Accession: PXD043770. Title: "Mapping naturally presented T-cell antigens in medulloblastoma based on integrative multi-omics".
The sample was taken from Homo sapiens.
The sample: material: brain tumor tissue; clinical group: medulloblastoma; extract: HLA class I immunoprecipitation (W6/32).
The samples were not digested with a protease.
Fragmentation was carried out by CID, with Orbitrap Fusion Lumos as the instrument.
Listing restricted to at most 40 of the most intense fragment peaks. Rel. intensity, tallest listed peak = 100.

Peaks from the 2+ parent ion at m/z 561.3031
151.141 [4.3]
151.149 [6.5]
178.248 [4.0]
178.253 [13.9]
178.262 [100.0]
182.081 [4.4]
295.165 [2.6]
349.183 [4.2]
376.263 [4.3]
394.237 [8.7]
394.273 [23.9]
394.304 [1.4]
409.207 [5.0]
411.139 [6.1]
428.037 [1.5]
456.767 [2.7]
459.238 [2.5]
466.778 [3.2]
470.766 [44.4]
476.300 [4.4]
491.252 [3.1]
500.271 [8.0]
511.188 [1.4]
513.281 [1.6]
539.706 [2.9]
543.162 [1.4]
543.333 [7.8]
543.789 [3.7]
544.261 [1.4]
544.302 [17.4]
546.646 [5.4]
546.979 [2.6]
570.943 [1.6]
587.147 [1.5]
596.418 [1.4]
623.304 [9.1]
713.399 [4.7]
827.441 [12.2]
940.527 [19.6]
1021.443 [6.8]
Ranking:
#1 HVIYTVNLY 0.99
Molecular formula: C54H80N12O14 | Error: -0.0 ppm | Bonds covered: 4 of 8 | From protein: C-X-C chemokine receptor type 4 (CXCR4, P61073) | Observed mass: 1120.592 Da
Peak assignments:
182.081 → y1
295.165 → y2
409.207 → y3
470.766 → b8^2
491.252 → y4-NH3
513.281 → b4
713.399 → b6
827.441 → b7
940.527 → b8